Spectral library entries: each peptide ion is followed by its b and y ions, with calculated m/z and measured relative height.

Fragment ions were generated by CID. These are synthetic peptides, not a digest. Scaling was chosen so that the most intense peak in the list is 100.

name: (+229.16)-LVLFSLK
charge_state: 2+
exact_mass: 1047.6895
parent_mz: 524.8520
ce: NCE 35
productMz: [260.197, 343.254, 347.229, 442.323, 494.297, 555.407, 607.381, 702.475, 706.450, 789.507, 902.591]
I: [16, 14, 28, 25, 21, 57, 8, 59, 4, 100, 58]
label: ["y2+", "b1+", "y3+", "b2+", "y4+", "b3+", "y5+", "b4+", "y6+", "b5+", "b6+"]

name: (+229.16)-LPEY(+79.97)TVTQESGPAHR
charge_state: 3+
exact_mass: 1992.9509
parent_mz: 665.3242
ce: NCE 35
productMz: [240.638, 269.148, 312.178, 343.254, 377.186, 383.215, 440.307, 441.215, 480.268, 491.739, 537.289, 541.273, 569.350, 591.797, 624.321, 713.312, 753.364, 777.833, 812.379, 826.359, 881.422, 910.427, 913.427, 982.470, 1012.495, 1081.538, 1113.543, 1241.602, 1370.644, 1514.698]
I: [3, 2, 17, 14, 12, 14, 3, 10, 34, 52, 62, 15, 28, 4, 100, 7, 72, 3, 25, 33, 32, 32, 38, 35, 78, 5, 14, 3, 3, 1]
label: ["y4++", "y5++", "y2+", "b1+", "y7++", "y3+", "b2+", "y8++", "y4+", "y9++", "y5+", "y10++", "b3+", "y11++", "y6+", "y12++", "y7+", "y13++", "b4+", "y14++", "y8+", "b14++", "b5+", "y9+", "b6+", "y10+", "b7+", "b8+", "b9+", "b11+"]

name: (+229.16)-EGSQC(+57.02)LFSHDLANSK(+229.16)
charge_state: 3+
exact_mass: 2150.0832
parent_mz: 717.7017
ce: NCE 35
productMz: [324.698, 359.213, 376.276, 416.234, 463.308, 503.266, 507.283, 550.799, 577.351, 624.333, 631.325, 638.303, 648.388, 680.875, 695.817, 752.359, 760.890, 761.472, 787.877, 791.356, 824.919, 844.899, 868.435, 876.499, 888.415, 896.946, 904.440, 1013.558, 1051.508, 1100.590, 1138.540, 1247.658]
I: [1, 3, 9, 2, 14, 2, 10, 5, 34, 7, 11, 10, 42, 3, 100, 38, 3, 32, 34, 10, 1, 14, 4, 32, 7, 7, 18, 7, 21, 5, 16, 2]
label: ["y4++", "b1+", "y1+", "b2+", "y2+", "b3+", "y7++", "y8++", "y3+", "y9++", "b4+", "b9++", "y4+", "y10++", "b10++", "b11++", "y11++", "y5+", "b12++", "b5+", "y12++", "b13++", "y13++", "y6+", "b14++", "y14++", "b6+", "y7+", "b7+", "y8+", "b8+", "y9+"]

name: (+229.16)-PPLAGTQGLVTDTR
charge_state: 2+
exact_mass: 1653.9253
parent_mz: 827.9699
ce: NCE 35
productMz: [276.167, 327.223, 391.194, 492.241, 537.360, 559.794, 591.310, 608.397, 616.336, 664.862, 665.418, 704.394, 761.415, 766.466, 889.474, 894.525, 951.546, 990.521, 1047.543, 1064.630, 1118.580, 1163.699, 1231.664, 1264.746, 1328.717, 1379.773, 1480.821]
I: [44, 1, 1, 3, 11, 2, 3, 16, 2, 1, 5, 4, 7, 6, 4, 9, 9, 4, 18, 15, 11, 24, 4, 4, 27, 100, 4]
label: ["y2+", "b1+", "y3+", "y4+", "b3+", "y11++", "y5+", "b4+", "y12++", "y13++", "b5+", "y6+", "y7+", "b6+", "y8+", "b7+", "b8+", "y9+", "y10+", "b9+", "y11+", "b10+", "y12+", "b11+", "y13+", "b12+", "b13+"]

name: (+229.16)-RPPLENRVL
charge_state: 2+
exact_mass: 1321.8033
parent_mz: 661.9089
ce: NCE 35
productMz: [231.170, 386.271, 387.271, 411.755, 468.777, 469.277, 483.324, 501.314, 546.827, 596.362, 630.357, 693.461, 822.503, 840.494, 936.546, 937.547]
I: [1, 49, 13, 2, 2, 5, 1, 53, 61, 30, 12, 5, 46, 3, 4, 100]
label: ["y2+", "b1+", "y3+", "b5++", "b6++", "y8++", "b2+", "y4+", "b7++", "b8++", "y5+", "b4+", "b5+", "y7+", "b6+", "y8+"]

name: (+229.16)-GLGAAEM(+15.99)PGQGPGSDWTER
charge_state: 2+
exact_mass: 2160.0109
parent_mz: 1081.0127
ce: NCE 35
productMz: [528.334, 591.289, 599.371, 728.414, 875.449, 947.422, 1004.443, 1157.582, 1286.576, 1433.611, 1570.737]
I: [29, 100, 14, 86, 57, 29, 29, 29, 71, 29, 57]
label: ["b4+", "y4+", "b5+", "b6+", "b7+", "y8+", "y9+", "b10+", "y12+", "y13+", "b15+"]

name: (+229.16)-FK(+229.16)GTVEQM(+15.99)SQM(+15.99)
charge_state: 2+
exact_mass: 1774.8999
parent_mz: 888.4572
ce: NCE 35
productMz: [377.239, 381.144, 496.321, 528.179, 560.842, 624.871, 656.238, 698.389, 734.497, 741.905, 785.280, 791.518, 805.934, 892.566, 991.634, 1042.418, 1120.677, 1248.735, 1395.771, 1399.676, 1482.803]
I: [2, 4, 2, 4, 8, 18, 4, 24, 14, 20, 2, 10, 100, 4, 20, 4, 31, 18, 8, 4, 6]
label: ["b1+", "y3+", "b5++", "y4+", "b6++", "b7++", "y5+", "b8++", "b2+", "b9++", "y6+", "b3+", "b10++", "b4+", "b5+", "y9+", "b6+", "b7+", "b8+", "y10+", "b9+"]

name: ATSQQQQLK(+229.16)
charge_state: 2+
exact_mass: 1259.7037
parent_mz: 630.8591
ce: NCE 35
productMz: [376.276, 388.183, 437.271, 489.360, 501.301, 516.241, 544.817, 595.341, 644.300, 745.477, 772.358, 873.536, 885.442, 1001.594]
I: [100, 5, 9, 48, 18, 14, 64, 19, 12, 33, 16, 19, 28, 2]
label: ["y1+", "b4+", "y5++", "y2+", "y6++", "b5+", "y7++", "y8++", "b6+", "y4+", "b7+", "y5+", "b8+", "y6+"]

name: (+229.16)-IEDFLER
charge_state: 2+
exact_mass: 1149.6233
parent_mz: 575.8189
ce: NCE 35
productMz: [175.119, 304.162, 343.254, 417.246, 472.297, 564.314, 587.324, 679.341, 734.392, 808.384, 847.476, 976.519]
I: [12, 1, 8, 1, 15, 100, 97, 9, 17, 9, 20, 40]
label: ["y1+", "y2+", "b1+", "y3+", "b2+", "y4+", "b3+", "y5+", "b4+", "y6+", "b5+", "b6+"]

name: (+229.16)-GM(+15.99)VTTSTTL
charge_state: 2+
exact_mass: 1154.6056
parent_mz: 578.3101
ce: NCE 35
productMz: [233.150, 334.197, 421.229, 522.277, 533.295, 623.325, 634.343, 735.391, 822.423, 923.471]
I: [40, 10, 20, 90, 30, 20, 30, 40, 30, 100]
label: ["y2+", "y3+", "y4+", "y5+", "b3+", "y6+", "b4+", "b5+", "b6+", "b7+"]

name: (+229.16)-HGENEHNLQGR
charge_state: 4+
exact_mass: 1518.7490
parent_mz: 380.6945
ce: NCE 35
productMz: [175.119, 184.118, 232.140, 237.145, 277.150, 294.167, 311.817, 334.172, 349.832, 360.199, 362.696, 366.176, 367.229, 387.526, 398.693, 424.251, 430.213, 449.220, 467.222, 473.283, 484.239, 524.244, 577.271, 580.786, 587.326]
I: [3, 14, 17, 3, 17, 7, 24, 10, 100, 52, 17, 7, 28, 10, 14, 7, 3, 3, 34, 28, 24, 24, 7, 7, 10]
label: ["y1+", "b1++", "y2+", "y4++", "b3++", "y5++", "b6+++", "b4++", "b7+++", "y3+", "y6++", "y9+++", "b1+", "b8+++", "b5++", "b2+", "b9+++", "b10+++", "b6++", "y4+", "y8++", "b7++", "y10++", "b8++", "y5+"]